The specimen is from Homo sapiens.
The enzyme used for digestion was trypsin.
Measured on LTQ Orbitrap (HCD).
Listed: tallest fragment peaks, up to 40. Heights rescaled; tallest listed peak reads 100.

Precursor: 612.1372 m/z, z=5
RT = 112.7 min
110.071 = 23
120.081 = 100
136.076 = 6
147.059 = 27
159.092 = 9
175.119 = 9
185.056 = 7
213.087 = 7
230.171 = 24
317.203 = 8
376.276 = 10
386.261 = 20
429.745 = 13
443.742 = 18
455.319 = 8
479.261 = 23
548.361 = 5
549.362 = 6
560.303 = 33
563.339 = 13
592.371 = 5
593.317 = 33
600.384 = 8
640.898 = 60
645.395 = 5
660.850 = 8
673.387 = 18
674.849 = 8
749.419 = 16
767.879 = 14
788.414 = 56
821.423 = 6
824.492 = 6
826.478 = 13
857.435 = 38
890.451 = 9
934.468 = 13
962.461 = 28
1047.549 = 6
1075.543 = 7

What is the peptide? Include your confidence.
[TMT6plex]-SFVWHALDYADELPK[TMT6plex]PEQLAIR, 99%

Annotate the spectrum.
mz,ion
110.071,H immonium
120.081,F immonium
136.076,Y immonium
159.092,W immonium
175.119,y1
230.171,whole tag
317.203,b1
443.742,b5^2
455.319,int PK[TMT6plex]
479.261,b6^2
563.339,b3
592.371,y8^2
593.317,b8^2
600.384,y5
640.898,y9^2
674.849,b9^2
749.419,b4
767.879,b11^2
826.478,y7

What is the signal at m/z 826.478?
Ion: y7. m/z: 826.478. Corresponds to the last 7 residues (PEQLAIR), charge 1+.

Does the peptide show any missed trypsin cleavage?
None were missed.

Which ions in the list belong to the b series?
b1, b3, b4, b5, b6, b8, b9 and b11.

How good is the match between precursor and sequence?
Expected m/z 612.1380; deviation -1.3 ppm.